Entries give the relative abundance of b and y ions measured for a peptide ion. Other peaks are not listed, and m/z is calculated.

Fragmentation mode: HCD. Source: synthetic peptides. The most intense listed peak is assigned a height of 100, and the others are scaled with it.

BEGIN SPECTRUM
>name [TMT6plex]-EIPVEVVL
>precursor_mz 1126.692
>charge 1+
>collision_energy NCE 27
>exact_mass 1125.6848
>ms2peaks
* ion 359.2128: 23 [b1]
* ion 472.2969: 100 [b2]
* ion 569.3496: 4 [b3]
* ion 655.4025: 18 [y6]
* ion 668.4180: 22 [b4]
* ion 768.4866: 4 [y7]
* ion 797.4606: 65 [b5]
* ion 896.5291: 91 [b6]
* ion 995.5975: 80 [b7]
END SPECTRUM

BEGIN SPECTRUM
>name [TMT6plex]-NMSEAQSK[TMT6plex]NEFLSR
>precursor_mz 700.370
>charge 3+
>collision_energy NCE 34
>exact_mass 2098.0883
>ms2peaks
* ion 262.1510: 30 [y2]
* ion 344.2131: 77 [b1]
* ion 375.2350: 16 [y3]
* ion 475.2536: 43 [b2]
* ion 522.3035: 67 [y4]
* ion 561.8271: 9 [y7^2]
* ion 562.2856: 30 [b3]
* ion 605.3431: 30 [y8^2]
* ion 651.3461: 17 [y5]
* ion 667.8606: 47 [b8^2]
* ion 669.3724: 24 [y9^2]
* ion 691.3282: 86 [b4]
* ion 704.8909: 93 [y10^2]
* ion 724.8820: 30 [b9^2]
* ion 762.3654: 34 [b5]
* ion 765.3890: 21 [y6]
* ion 769.4122: 9 [y11^2]
* ion 789.4033: 100 [b10^2]
* ion 812.9282: 43 [y12^2]
* ion 862.9376: 63 [b11^2]
* ion 878.4485: 33 [y13^2]
* ion 890.4240: 21 [b6]
* ion 919.4796: 36 [b12^2]
* ion 962.9956: 60 [b13^2]
END SPECTRUM

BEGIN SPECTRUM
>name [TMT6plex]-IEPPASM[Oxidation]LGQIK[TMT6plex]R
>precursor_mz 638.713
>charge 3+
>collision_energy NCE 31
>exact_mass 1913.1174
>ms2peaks
* ion 175.1190: 19 [y1]
* ion 266.6920: 2 [y2^2]
* ion 343.2543: 38 [b1]
* ion 387.2634: 4 [y4^2]
* ion 415.7741: 2 [y5^2]
* ion 472.2969: 85 [b2]
* ion 569.3496: 8 [b3]
* ion 673.3948: 8 [y10^2]
* ion 721.9212: 100 [y11^2]
* ion 737.4395: 15 [b5]
* ion 786.4425: 37 [y12^2]
* ion 824.4716: 8 [b6]
* ion 830.5410: 6 [y5]
* ion 870.5101: 13 [b12^2]
* ion 943.6250: 4 [y6]
* ion 971.5070: 8 [b7]
END SPECTRUM

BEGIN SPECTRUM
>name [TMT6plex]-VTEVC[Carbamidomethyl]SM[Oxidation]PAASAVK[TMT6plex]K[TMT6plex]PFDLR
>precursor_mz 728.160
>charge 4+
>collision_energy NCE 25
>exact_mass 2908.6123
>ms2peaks
* ion 175.1190: 2 [y1]
* ion 288.2030: 62 [y2]
* ion 329.2386: 2 [b1]
* ion 559.3289: 8 [b3]
* ion 564.0187: 1 [y11^3]
* ion 620.0487: 34 [y13^3]
* ion 647.3511: 4 [y5]
* ion 658.3973: 15 [b4]
* ion 669.0605: 4 [y14^3]
* ion 698.0712: 8 [y15^3]
* ion 730.9713: 3 [y8^2]
* ion 751.4147: 6 [y16^3]
* ion 755.0967: 8 [b15^3]
* ion 766.4899: 3 [y9^2]
* ion 784.4375: 2 [y17^3]
* ion 810.0059: 13 [y10^2]
* ion 818.4280: 15 [b5]
* ion 845.5244: 19 [y11^2]
* ion 874.8128: 91 [b18^3]
* ion 881.0430: 7 [y12^2]
* ion 905.4600: 9 [b6]
* ion 912.5075: 3 [b19^3]
* ion 929.5694: 100 [y13^2]
* ion 1003.0871: 4 [y14^2]
* ion 1046.6031: 6 [y15^2]
* ion 1052.4954: 15 [b7]
END SPECTRUM

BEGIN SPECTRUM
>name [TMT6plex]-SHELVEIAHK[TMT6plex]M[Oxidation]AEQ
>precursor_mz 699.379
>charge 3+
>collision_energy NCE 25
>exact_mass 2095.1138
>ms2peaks
* ion 147.0764: 36 [y1]
* ion 348.6975: 27 [b4^2]
* ion 398.2318: 18 [b5^2]
* ion 462.7531: 100 [b6^2]
* ion 494.1915: 9 [y4]
* ion 494.7578: 55 [y6^2]
* ion 519.2951: 64 [b7^2]
* ion 530.2764: 27 [y7^2]
* ion 554.8137: 36 [b8^2]
* ion 583.3038: 9 [b3]
* ion 586.8184: 36 [y8^2]
* ion 623.3431: 36 [b9^2]
* ion 696.3878: 9 [b4]
* ion 801.9720: 36 [b10^2]
* ion 851.4494: 27 [y5]
* ion 924.4988: 36 [b6]
* ion 975.5296: 18 [b13^2]
* ion 988.5084: 36 [y6]
* ion 1037.5829: 18 [b7]
* ion 1059.5454: 18 [y7]
* ion 1108.6200: 27 [b8]
END SPECTRUM

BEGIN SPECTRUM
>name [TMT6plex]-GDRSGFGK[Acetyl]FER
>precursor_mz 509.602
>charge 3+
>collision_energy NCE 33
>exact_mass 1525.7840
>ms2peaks
* ion 175.1190: 100 [y1]
* ion 226.1186: 3 [y3^2]
* ion 279.6635: 40 [b3^2]
* ion 287.1917: 2 [b1]
* ion 304.1616: 9 [y2]
* ion 311.1714: 4 [y4^2]
* ion 323.1795: 8 [b4^2]
* ion 339.6821: 8 [y5^2]
* ion 351.6902: 5 [b5^2]
* ion 402.2186: 18 [b2]
* ion 413.2163: 10 [y6^2]
* ion 425.2245: 6 [b6^2]
* ion 441.7271: 2 [y7^2]
* ion 451.2299: 23 [y3]
* ion 453.7352: 7 [b7^2]
* ion 485.2431: 3 [y8^2]
* ion 538.7880: 46 [b8^2]
* ion 563.2936: 32 [y9^2]
* ion 612.3221: 31 [b9^2]
* ion 621.3355: 8 [y4]
* ion 676.8434: 71 [b10^2]
* ion 678.3569: 27 [y5]
* ion 825.4254: 6 [y6]
* ion 882.4468: 6 [y7]
* ion 906.4631: 6 [b7]
* ion 969.4789: 8 [y8]
END SPECTRUM

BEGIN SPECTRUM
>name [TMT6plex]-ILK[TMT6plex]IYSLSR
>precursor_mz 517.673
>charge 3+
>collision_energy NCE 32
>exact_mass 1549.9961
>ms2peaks
* ion 175.1190: 89 [y1]
* ion 343.2543: 32 [b1]
* ion 407.3018: 42 [b3^2]
* ion 456.3383: 11 [b2]
* ion 462.2671: 16 [y4]
* ion 463.8438: 37 [b4^2]
* ion 545.3754: 47 [b5^2]
* ion 548.3398: 21 [y7^2]
* ion 588.8915: 89 [b6^2]
* ion 604.8818: 68 [y8^2]
* ion 625.3304: 16 [y5]
* ion 645.4335: 79 [b7^2]
* ion 688.9495: 100 [b8^2]
END SPECTRUM

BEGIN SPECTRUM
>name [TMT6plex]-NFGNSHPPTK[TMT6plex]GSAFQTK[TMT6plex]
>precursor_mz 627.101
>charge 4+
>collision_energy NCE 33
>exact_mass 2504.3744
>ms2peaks
* ion 344.2131: 2 [b1]
* ion 376.2757: 5 [y1]
* ion 443.7221: 17 [b6^2]
* ion 477.3234: 9 [y2]
* ion 491.2816: 2 [b2]
* ion 492.2485: 2 [b7^2]
* ion 508.3046: 5 [y10^3]
* ion 540.6556: 100 [y11^3]
* ion 548.3030: 3 [b3]
* ion 585.3177: 2 [b13^3]
* ion 586.3419: 3 [y12^3]
* ion 605.3820: 8 [y3]
* ion 634.3405: 4 [b14^3]
* ion 662.3459: 10 [b4]
* ion 662.9031: 2 [y8^2]
* ion 677.0267: 4 [b15^3]
* ion 713.4269: 4 [y9^2]
* ion 721.3968: 6 [y16^3]
* ion 749.3780: 33 [b5]
* ion 752.4504: 4 [y4]
* ion 761.9533: 39 [y10^2]
* ion 810.4797: 79 [y11^2]
* ion 823.4875: 2 [y5]
* ion 886.4369: 26 [b6]
* ion 967.5410: 2 [y7]
END SPECTRUM

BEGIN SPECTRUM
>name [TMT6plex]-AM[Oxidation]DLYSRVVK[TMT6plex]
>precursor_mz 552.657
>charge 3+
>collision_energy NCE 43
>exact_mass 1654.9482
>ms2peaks
* ion 301.2073: 29 [b1]
* ion 365.7605: 16 [y4^2]
* ion 376.2757: 79 [y1]
* ion 409.2765: 7 [y5^2]
* ion 475.3441: 67 [y2]
* ion 490.8082: 7 [y6^2]
* ion 541.7787: 2 [b7^2]
* ion 547.3502: 100 [y7^2]
* ion 563.2697: 26 [b3]
* ion 574.4125: 38 [y3]
* ion 604.8636: 16 [y8^2]
* ion 676.3537: 9 [b4]
* ion 817.5457: 2 [y5]
* ion 839.4171: 2 [b5]
* ion 980.6090: 2 [y6]
* ion 1280.6870: 11 [b9]
END SPECTRUM

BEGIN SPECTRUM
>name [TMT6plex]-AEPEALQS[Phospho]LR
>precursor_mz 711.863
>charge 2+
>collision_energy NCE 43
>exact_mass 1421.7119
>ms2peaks
* ion 175.1190: 77 [y1]
* ion 288.2030: 34 [y2]
* ion 301.2073: 73 [b1]
* ion 430.2499: 100 [b2]
* ion 527.3027: 8 [b3]
* ion 656.3453: 64 [b4]
* ion 727.3824: 56 [b5]
* ion 840.4664: 16 [b6]
END SPECTRUM

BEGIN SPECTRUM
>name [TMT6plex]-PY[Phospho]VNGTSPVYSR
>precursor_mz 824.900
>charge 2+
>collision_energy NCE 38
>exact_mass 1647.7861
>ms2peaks
* ion 175.1190: 100 [y1]
* ion 262.1510: 38 [y2]
* ion 425.2143: 28 [y3]
* ion 570.2526: 35 [b2]
* ion 621.3355: 58 [y5]
* ion 669.3210: 19 [b3]
* ion 708.3675: 26 [y6]
* ion 783.3640: 32 [b4]
* ion 809.4152: 9 [y7]
* ion 840.3854: 12 [b5]
* ion 866.4366: 27 [y8]
* ion 980.4796: 32 [y9]
* ion 1028.4651: 12 [b7]
* ion 1079.5480: 19 [y10]
* ion 1224.5863: 11 [b9]
* ion 1387.6497: 9 [b10]
END SPECTRUM

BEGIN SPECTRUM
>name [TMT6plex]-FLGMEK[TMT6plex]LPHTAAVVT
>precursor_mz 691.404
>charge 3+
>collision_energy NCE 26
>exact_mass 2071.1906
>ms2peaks
* ion 219.1339: 33 [y2]
* ion 582.8462: 22 [b6^2]
* ion 639.3882: 100 [b7^2]
* ion 756.4441: 33 [b9^2]
* ion 878.0050: 22 [b12^2]
* ion 927.5392: 33 [b13^2]
END SPECTRUM

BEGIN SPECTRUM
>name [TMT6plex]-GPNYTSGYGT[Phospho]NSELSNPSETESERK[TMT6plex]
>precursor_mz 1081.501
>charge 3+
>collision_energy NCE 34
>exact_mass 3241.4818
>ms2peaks
* ion 266.6920: 25 [y2^2]
* ion 287.1917: 26 [b1]
* ion 374.7294: 37 [y4^2]
* ion 376.2757: 46 [y1]
* ion 489.7745: 26 [y6^2]
* ion 498.2874: 30 [b3]
* ion 532.3768: 14 [y2]
* ion 646.3382: 100 [y9^2]
* ion 661.3507: 24 [b4]
* ion 703.3597: 31 [y10^2]
* ion 746.8757: 24 [y11^2]
* ion 748.4515: 8 [y4]
* ion 762.3984: 44 [b5]
* ion 803.4177: 46 [y12^2]
* ion 849.4304: 31 [b6]
* ion 867.9390: 11 [y13^2]
* ion 906.4518: 40 [b7]
* ion 911.4550: 19 [y14^2]
* ion 968.4765: 49 [y15^2]
* ion 978.5417: 16 [y6]
* ion 1069.5151: 51 [b8]
* ion 1107.5844: 13 [y7]
* ion 1126.5366: 21 [b9]
* ion 1291.6691: 62 [y9]
* ion 1405.7120: 16 [y10]
* ion 1492.7441: 20 [y11]
END SPECTRUM

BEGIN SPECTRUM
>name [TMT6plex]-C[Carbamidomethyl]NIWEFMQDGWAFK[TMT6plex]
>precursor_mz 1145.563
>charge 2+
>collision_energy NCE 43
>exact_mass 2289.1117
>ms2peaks
* ion 376.2757: 41 [y1]
* ion 390.2009: 51 [b1]
* ion 504.2438: 100 [b2]
* ion 523.3442: 32 [y2]
* ion 594.3813: 24 [y3]
* ion 617.3278: 52 [b3]
* ion 780.4606: 5 [y4]
* ion 803.4072: 24 [b4]
* ion 837.4821: 18 [y5]
* ion 932.4498: 31 [b5]
* ion 952.5090: 3 [y6]
* ion 1079.5182: 10 [b6]
* ion 1210.5586: 2 [b7]
* ion 1211.6080: 2 [y8]
* ion 1453.6442: 2 [b9]
END SPECTRUM